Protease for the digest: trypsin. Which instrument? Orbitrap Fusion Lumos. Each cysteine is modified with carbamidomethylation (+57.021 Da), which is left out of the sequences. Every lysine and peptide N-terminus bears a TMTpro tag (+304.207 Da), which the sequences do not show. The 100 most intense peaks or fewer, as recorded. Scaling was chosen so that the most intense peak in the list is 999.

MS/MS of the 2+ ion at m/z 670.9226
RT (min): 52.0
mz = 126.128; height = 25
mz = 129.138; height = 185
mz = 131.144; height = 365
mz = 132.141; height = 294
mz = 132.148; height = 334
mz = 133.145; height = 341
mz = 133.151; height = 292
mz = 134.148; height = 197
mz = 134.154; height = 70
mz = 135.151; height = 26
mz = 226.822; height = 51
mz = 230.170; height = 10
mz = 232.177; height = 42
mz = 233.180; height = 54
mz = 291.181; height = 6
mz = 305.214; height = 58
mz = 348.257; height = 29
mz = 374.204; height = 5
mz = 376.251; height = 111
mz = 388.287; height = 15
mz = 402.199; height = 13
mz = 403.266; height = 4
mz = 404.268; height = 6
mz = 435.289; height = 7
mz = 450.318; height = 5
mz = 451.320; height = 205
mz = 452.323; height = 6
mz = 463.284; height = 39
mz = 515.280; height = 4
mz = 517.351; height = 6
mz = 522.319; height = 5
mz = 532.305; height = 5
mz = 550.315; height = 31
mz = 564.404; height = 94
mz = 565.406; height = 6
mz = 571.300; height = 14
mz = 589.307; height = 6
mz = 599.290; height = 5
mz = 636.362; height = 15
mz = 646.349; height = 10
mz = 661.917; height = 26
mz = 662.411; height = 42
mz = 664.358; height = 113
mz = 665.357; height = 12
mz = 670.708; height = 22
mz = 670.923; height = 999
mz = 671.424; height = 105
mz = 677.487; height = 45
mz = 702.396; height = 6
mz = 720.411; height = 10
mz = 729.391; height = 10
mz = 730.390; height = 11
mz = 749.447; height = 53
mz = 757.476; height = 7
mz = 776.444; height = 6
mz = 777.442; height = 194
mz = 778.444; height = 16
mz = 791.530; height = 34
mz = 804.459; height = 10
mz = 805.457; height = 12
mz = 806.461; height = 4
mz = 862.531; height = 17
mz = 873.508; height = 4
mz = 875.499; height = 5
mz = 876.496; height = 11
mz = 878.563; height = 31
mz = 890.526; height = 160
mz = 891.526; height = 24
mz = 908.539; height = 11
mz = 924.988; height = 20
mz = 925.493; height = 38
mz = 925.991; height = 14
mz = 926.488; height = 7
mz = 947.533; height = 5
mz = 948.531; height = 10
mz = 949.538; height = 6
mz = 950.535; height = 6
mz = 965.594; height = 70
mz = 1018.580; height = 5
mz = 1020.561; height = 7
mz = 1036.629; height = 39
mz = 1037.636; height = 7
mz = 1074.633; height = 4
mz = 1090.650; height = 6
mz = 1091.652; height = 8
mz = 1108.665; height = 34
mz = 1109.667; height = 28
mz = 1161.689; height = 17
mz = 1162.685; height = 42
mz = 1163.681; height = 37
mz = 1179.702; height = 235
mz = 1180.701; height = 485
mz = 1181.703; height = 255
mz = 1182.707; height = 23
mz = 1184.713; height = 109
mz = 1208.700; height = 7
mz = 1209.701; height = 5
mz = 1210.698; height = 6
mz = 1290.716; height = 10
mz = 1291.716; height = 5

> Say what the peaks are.
* 670.923 = prec^2+
* 131.144 = reporter
* 133.145 = reporter
* 132.148 = reporter
* 132.141 = reporter
* 133.151 = reporter
* 451.320 = y1
* 134.148 = reporter
* 777.442 = b5
* 129.138 = reporter
* 890.526 = b6
* 664.358 = b4
* 376.251 = b1
* 671.424 = prec^2+ isotope
* 564.404 = y2
* 965.594 = y6
* 134.154 = reporter
* 305.214 = cleaved tag
* 749.447 = a5
* 677.487 = y3
* 662.411 = prec-17^2+
* 463.284 = b2
* 791.530 = y4
* 878.563 = y5
* 550.315 = b3
* 348.257 = a1
* 661.917 = prec-18^2+
* 135.151 = reporter
* 126.128 = reporter
* 891.526 = b6 isotope
* 862.531 = a6
* 778.444 = b5 isotope
* 636.362 = a4
* 402.199 = internal SSNL
* 665.357 = b4 isotope
* 646.349 = b4-18
* 435.289 = a2
* 452.323 = y1 isotope
* 565.406 = y2 isotope
* 522.319 = a3
* 532.305 = b3-18
* 873.508 = b6-17

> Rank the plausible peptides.
1. ASSNLIK (prob. 0.95)

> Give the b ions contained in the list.
b1, b2, b3, b4, b5 and b6.